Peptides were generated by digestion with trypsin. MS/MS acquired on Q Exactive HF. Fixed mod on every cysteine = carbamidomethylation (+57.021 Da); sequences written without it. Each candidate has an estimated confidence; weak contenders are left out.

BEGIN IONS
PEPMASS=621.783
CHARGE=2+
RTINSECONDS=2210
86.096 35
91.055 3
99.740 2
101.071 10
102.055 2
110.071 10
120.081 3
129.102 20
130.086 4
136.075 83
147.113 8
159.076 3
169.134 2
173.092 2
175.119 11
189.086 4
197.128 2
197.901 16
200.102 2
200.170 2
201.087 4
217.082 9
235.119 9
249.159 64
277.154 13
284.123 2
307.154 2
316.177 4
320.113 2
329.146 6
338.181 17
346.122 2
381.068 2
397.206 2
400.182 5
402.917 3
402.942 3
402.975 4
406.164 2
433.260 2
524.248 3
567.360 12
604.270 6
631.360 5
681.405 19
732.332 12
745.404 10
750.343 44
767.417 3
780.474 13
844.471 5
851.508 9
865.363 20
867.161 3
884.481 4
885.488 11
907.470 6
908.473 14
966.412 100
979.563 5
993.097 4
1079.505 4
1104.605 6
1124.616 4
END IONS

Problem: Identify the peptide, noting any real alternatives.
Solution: YLTDEPGEYR [99%]

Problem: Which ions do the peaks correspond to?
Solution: y8 at 966.412, immonium Y at 136.075, a2 at 249.159, y6 at 750.343, immonium L/I at 86.096, y7 at 865.363, y2 at 338.181, b2 at 277.154, y6-18 at 732.332, y1 at 175.119, int(TD) at 217.082, b5-18 at 604.270, y9 at 1079.505, int(TD-28) at 189.086, y4 at 524.248, int(EPG) at 284.123, int(TDE) at 346.122, immonium E at 102.055
Probable second peptide in the scan: AEQAVNPLVM(ox)R, charge 2, m/z 622.33; its peaks: b2 at 201.087, b3 at 329.146, b4 at 400.182, y5 at 631.360, y6 at 745.404, y7 at 844.471